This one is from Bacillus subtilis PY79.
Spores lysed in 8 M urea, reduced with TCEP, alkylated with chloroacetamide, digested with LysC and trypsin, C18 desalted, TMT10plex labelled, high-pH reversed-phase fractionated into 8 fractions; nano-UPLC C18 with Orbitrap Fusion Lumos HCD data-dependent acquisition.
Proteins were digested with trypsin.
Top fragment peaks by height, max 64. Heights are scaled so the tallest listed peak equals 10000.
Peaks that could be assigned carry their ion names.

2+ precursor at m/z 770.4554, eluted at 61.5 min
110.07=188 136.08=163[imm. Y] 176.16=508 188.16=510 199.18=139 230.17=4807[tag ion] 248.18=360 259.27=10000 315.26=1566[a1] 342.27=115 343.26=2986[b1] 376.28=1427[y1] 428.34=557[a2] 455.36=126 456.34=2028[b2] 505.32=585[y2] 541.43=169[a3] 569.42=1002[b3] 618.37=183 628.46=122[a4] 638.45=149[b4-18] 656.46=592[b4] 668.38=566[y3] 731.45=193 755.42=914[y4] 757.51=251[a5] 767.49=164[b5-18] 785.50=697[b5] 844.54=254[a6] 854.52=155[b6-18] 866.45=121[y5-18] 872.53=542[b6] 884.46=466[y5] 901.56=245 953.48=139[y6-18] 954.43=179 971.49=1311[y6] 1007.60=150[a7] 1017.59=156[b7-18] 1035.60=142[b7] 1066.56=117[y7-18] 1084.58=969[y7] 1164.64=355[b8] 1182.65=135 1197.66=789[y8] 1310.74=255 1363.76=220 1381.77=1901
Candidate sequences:
- [+229.1629]-LILSESYEK[+229.1629], 99%
Modified residues: a TMT 6/10/11-plex tag on the N-terminus and a TMT 6/10/11-plex tag on K9
Formula: C65[13C]8H120N12[15N]2O21
Share of listed intensity explained: 62%
Backbone bonds with an ion: 8 of 8
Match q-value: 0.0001
Protein match: UPF0053 protein YugS (yugS, O05241)
Residues: 186-194
Taxon: Bacillus subtilis
Measured neutral mass: 1538.896 Da